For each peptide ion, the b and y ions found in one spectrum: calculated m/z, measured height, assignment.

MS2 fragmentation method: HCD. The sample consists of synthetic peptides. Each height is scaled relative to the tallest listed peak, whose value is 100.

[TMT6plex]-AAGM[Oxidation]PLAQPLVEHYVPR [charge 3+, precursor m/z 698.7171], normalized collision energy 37
pico 175.119 intens. 5.0 = y1
pico 272.172 intens. 12.0 = y2
pico 301.207 intens. 4.0 = b1
pico 336.185 intens. 5.0 = y5^2+
pico 371.240 intens. 5.0 = y3
pico 372.244 intens. 4.0 = b2
pico 400.706 intens. 1.0 = y6^2+
pico 429.266 intens. 29.0 = b3
pico 450.240 intens. 3.0 = y7^2+
pico 506.782 intens. 2.0 = y8^2+
pico 534.303 intens. 10.0 = y4
pico 555.309 intens. 8.0 = y9^2+
pico 576.301 intens. 100.0 = b4
pico 671.362 intens. 21.0 = y5
pico 673.354 intens. 2.0 = b5
pico 786.438 intens. 7.0 = b6
pico 800.405 intens. 14.0 = y6
pico 857.475 intens. 10.0 = b7
pico 899.473 intens. 13.0 = y7
pico 985.534 intens. 5.0 = b8
pico 1012.557 intens. 7.0 = y8
pico 1109.610 intens. 48.0 = y9
pico 1237.669 intens. 6.0 = y10
pico 1308.706 intens. 7.0 = y11

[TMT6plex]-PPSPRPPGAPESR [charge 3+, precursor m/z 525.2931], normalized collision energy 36
pico 175.119 intens. 29.0 = y1
pico 244.627 intens. 2.0 = y4^2+
pico 262.151 intens. 100.0 = y2
pico 327.223 intens. 3.0 = b1
pico 357.182 intens. 11.0 = y7^2+
pico 382.734 intens. 49.0 = b5^2+
pico 405.709 intens. 29.0 = y8^2+
pico 424.276 intens. 1.0 = b2
pico 431.261 intens. 2.0 = b6^2+
pico 483.759 intens. 1.0 = y9^2+
pico 488.246 intens. 10.0 = y4
pico 508.298 intens. 5.0 = b8^2+
pico 511.308 intens. 33.0 = b3
pico 532.286 intens. 6.0 = y10^2+
pico 543.817 intens. 30.0 = b9^2+
pico 559.283 intens. 4.0 = y5
pico 575.802 intens. 2.0 = y11^2+
pico 592.343 intens. 5.0 = b10^2+
pico 616.305 intens. 11.0 = y6
pico 624.328 intens. 31.0 = y12^2+
pico 656.864 intens. 88.0 = b11^2+
pico 700.380 intens. 24.0 = b12^2+
pico 713.358 intens. 27.0 = y7
pico 764.462 intens. 3.0 = b5
pico 810.410 intens. 60.0 = y8

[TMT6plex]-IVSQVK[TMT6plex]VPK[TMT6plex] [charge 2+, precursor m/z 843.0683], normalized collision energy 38
pico 343.254 intens. 44.0 = b1
pico 376.276 intens. 11.0 = y1
pico 442.323 intens. 27.0 = b2
pico 465.331 intens. 4.0 = y4^2+
pico 473.328 intens. 100.0 = y2
pico 514.865 intens. 4.0 = y5^2+
pico 529.355 intens. 11.0 = b3
pico 557.373 intens. 22.0 = b6^2+
pico 572.397 intens. 16.0 = y3
pico 578.895 intens. 3.0 = y6^2+
pico 606.908 intens. 22.0 = b7^2+
pico 622.411 intens. 8.0 = y7^2+
pico 657.413 intens. 21.0 = b4
pico 671.945 intens. 11.0 = y8^2+
pico 756.482 intens. 20.0 = b5
pico 929.655 intens. 15.0 = y4
pico 1028.723 intens. 9.0 = y5
pico 1113.740 intens. 33.0 = b6
pico 1156.782 intens. 4.0 = y6
pico 1212.808 intens. 26.0 = b7
pico 1243.814 intens. 11.0 = y7
pico 1342.882 intens. 9.0 = y8

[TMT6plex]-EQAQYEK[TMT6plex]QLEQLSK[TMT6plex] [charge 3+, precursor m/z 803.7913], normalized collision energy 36
pico 359.213 intens. 52.9 = b1
pico 376.276 intens. 76.5 = y1
pico 463.308 intens. 70.6 = y2
pico 487.271 intens. 41.2 = b2
pico 558.308 intens. 29.4 = b3
pico 576.392 intens. 52.9 = y3
pico 668.369 intens. 47.1 = b7^2+
pico 686.367 intens. 47.1 = b4
pico 704.450 intens. 64.7 = y4
pico 716.450 intens. 52.9 = y8^2+
pico 732.398 intens. 88.2 = b8^2+
pico 780.972 intens. 17.7 = y9^2+
pico 788.940 intens. 58.8 = b9^2+
pico 833.493 intens. 58.8 = y5
pico 849.430 intens. 23.5 = b5
pico 853.462 intens. 100.0 = b10^2+
pico 862.503 intens. 35.3 = y10^2+
pico 917.491 intens. 58.8 = b11^2+
pico 926.533 intens. 17.7 = y11^2+
pico 946.577 intens. 41.2 = y6
pico 962.051 intens. 29.4 = y12^2+
pico 974.033 intens. 35.3 = b12^2+
pico 978.473 intens. 47.1 = b6
pico 1017.549 intens. 29.4 = b13^2+
pico 1026.080 intens. 41.2 = y13^2+
pico 1074.636 intens. 29.4 = y7

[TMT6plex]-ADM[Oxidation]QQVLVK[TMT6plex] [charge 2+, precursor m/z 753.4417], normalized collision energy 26
pico 301.207 intens. 23.0 = b1
pico 376.276 intens. 100.0 = y1
pico 416.234 intens. 90.0 = b2
pico 475.344 intens. 39.0 = y2
pico 563.270 intens. 9.0 = b3
pico 588.428 intens. 46.0 = y3
pico 687.497 intens. 19.0 = y4
pico 691.328 intens. 11.0 = b4
pico 815.555 intens. 15.0 = y5
pico 819.387 intens. 18.0 = b5
pico 918.455 intens. 27.0 = b6
pico 943.614 intens. 11.0 = y6
pico 1031.539 intens. 27.0 = b7
pico 1090.649 intens. 43.0 = y7
pico 1130.608 intens. 46.0 = b8
pico 1205.676 intens. 12.0 = y8

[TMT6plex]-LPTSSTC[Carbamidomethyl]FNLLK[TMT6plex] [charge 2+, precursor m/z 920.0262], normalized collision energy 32
pico 343.254 intens. 100.0 = b1
pico 376.276 intens. 42.0 = y1
pico 440.307 intens. 2.0 = b2
pico 489.360 intens. 22.0 = y2
pico 541.355 intens. 4.0 = b3
pico 602.444 intens. 11.0 = y3
pico 628.387 intens. 5.0 = b4
pico 715.419 intens. 4.0 = b5
pico 716.487 intens. 12.0 = y4
pico 748.903 intens. 23.0 = y11^2+
pico 816.466 intens. 3.0 = b6
pico 863.555 intens. 9.0 = y5
pico 976.497 intens. 5.0 = b7
pico 1023.586 intens. 10.0 = y6
pico 1123.566 intens. 4.0 = b8
pico 1124.634 intens. 7.0 = y7
pico 1211.666 intens. 7.0 = y8
pico 1237.608 intens. 9.0 = b9
pico 1298.698 intens. 8.0 = y9
pico 1350.693 intens. 9.0 = b10
pico 1399.745 intens. 4.0 = y10
pico 1463.777 intens. 10.0 = b11
pico 1496.798 intens. 75.0 = y11

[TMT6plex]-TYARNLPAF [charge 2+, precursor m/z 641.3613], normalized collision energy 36
pico 166.086 intens. 15.1 = y1
pico 237.123 intens. 21.2 = y2
pico 331.218 intens. 39.4 = b1
pico 334.176 intens. 97.0 = y3
pico 361.213 intens. 72.7 = b4^2+
pico 418.235 intens. 100.0 = b5^2+
pico 447.260 intens. 9.1 = y4
pico 474.777 intens. 42.4 = b6^2+
pico 494.281 intens. 60.6 = b2
pico 523.303 intens. 63.6 = b7^2+
pico 558.822 intens. 51.5 = b8^2+
pico 565.318 intens. 51.5 = b3
pico 717.404 intens. 12.1 = y6
pico 721.419 intens. 12.1 = b4
pico 788.441 intens. 18.2 = y7
pico 835.462 intens. 18.2 = b5
pico 948.546 intens. 18.2 = b6
pico 951.505 intens. 63.6 = y8
pico 1116.636 intens. 6.1 = b8

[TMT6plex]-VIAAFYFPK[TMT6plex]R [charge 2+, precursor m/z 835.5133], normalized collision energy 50
pico 175.119 intens. 44.0 = y1
pico 329.239 intens. 100.0 = b1
pico 442.323 intens. 48.0 = b2
pico 513.360 intens. 51.0 = b3
pico 584.397 intens. 46.0 = b4
pico 629.430 intens. 10.0 = y3
pico 731.465 intens. 17.0 = b5
pico 776.498 intens. 3.0 = y4
pico 894.529 intens. 2.0 = b6
pico 939.561 intens. 2.0 = y5
pico 1228.704 intens. 2.0 = y8

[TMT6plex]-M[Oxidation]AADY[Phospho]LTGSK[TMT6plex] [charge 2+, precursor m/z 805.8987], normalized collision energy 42
pico 376.276 intens. 94.0 = y1
pico 377.206 intens. 40.0 = b1
pico 448.243 intens. 13.0 = b2
pico 463.308 intens. 46.0 = y2
pico 519.280 intens. 5.0 = b3
pico 520.329 intens. 100.0 = y3
pico 621.377 intens. 79.0 = y4
pico 634.307 intens. 12.0 = b4
pico 877.336 intens. 2.0 = b5
pico 977.491 intens. 19.0 = y6
pico 1092.518 intens. 12.0 = y7
pico 1163.555 intens. 11.0 = y8
pico 1234.592 intens. 13.0 = y9

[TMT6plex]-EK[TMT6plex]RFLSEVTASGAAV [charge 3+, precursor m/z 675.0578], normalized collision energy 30
pico 118.086 intens. 15.6 = y1
pico 189.123 intens. 35.9 = y2
pico 260.160 intens. 1.6 = y3
pico 724.437 intens. 7.8 = b8^2+
pico 774.961 intens. 10.9 = b9^2+
pico 810.480 intens. 15.6 = b10^2+
pico 853.996 intens. 17.2 = b11^2+
pico 882.506 intens. 92.2 = b12^2+
pico 918.025 intens. 100.0 = b13^2+
pico 953.544 intens. 32.8 = b14^2+

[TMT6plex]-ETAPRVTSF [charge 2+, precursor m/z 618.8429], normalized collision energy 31
pico 166.086 intens. 37.0 = y1
pico 253.118 intens. 66.0 = y2
pico 354.166 intens. 10.0 = y3
pico 359.213 intens. 54.0 = b1
pico 392.729 intens. 67.0 = b5^2+
pico 442.264 intens. 10.0 = b6^2+
pico 460.260 intens. 27.0 = b2
pico 492.787 intens. 54.0 = b7^2+
pico 531.298 intens. 100.0 = b3
pico 536.303 intens. 83.0 = b8^2+
pico 609.336 intens. 45.0 = y5
pico 706.388 intens. 33.0 = y6
pico 777.425 intens. 25.0 = y7
pico 878.473 intens. 90.0 = y8
pico 984.568 intens. 12.0 = b7
pico 1071.600 intens. 4.0 = b8

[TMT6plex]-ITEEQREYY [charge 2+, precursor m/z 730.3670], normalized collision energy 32
pico 182.081 intens. 14.0 = y1
pico 343.254 intens. 43.0 = b1
pico 345.145 intens. 18.0 = y2
pico 444.302 intens. 19.0 = b2
pico 493.777 intens. 43.0 = b6^2+
pico 558.298 intens. 37.0 = b7^2+
pico 573.345 intens. 48.0 = b3
pico 630.288 intens. 7.0 = y4
pico 639.830 intens. 40.0 = b8^2+
pico 702.387 intens. 100.0 = b4
pico 758.347 intens. 80.0 = y5
pico 830.446 intens. 28.0 = b5
pico 887.389 intens. 28.0 = y6
pico 1016.432 intens. 15.0 = y7
pico 1115.589 intens. 2.0 = b7
pico 1117.480 intens. 93.0 = y8

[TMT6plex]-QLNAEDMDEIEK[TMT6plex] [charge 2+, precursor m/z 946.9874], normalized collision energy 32
pico 358.229 intens. 100.0 = b1
pico 376.276 intens. 76.9 = y1
pico 471.313 intens. 46.1 = b2
pico 505.318 intens. 38.5 = y2
pico 585.356 intens. 38.5 = b3
pico 618.402 intens. 30.8 = y3
pico 656.393 intens. 23.1 = b4
pico 747.445 intens. 61.5 = y4
pico 785.435 intens. 30.8 = b5
pico 862.472 intens. 15.4 = y5
pico 900.462 intens. 76.9 = b6
pico 993.512 intens. 53.9 = y6
pico 1031.503 intens. 7.7 = b7
pico 1108.539 intens. 30.8 = y7
pico 1146.530 intens. 53.9 = b8
pico 1237.582 intens. 23.1 = y8
pico 1275.572 intens. 38.5 = b9
pico 1308.619 intens. 23.1 = y9
pico 1388.656 intens. 23.1 = b10
pico 1422.662 intens. 30.8 = y10
pico 1517.699 intens. 23.1 = b11
pico 1535.746 intens. 30.8 = y11